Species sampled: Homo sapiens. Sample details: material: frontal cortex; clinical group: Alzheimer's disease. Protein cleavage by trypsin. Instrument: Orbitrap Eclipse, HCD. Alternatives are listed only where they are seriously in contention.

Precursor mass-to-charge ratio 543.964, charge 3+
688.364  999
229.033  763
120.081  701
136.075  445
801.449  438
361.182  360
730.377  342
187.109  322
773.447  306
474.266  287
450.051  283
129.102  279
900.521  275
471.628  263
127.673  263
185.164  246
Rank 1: EKGNSLTVLDVLEGR [0.90]
Mods: none | Bonds covered: 5 of 14 | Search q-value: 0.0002 | Protein match: von Willebrand factor A domain-containing protein 8 (VWA8, A3KMH1) | Protein's organism: Homo sapiens | Neutral mass: 1628.870 Da | Order not shown by the fragments: E1-T7, D10-V11, E13-R15
Matched peaks: y3+ at 361.182; y4+ at 474.266; y6+ at 688.364; b7+ at 730.377; y7+ at 801.449; y8+ at 900.521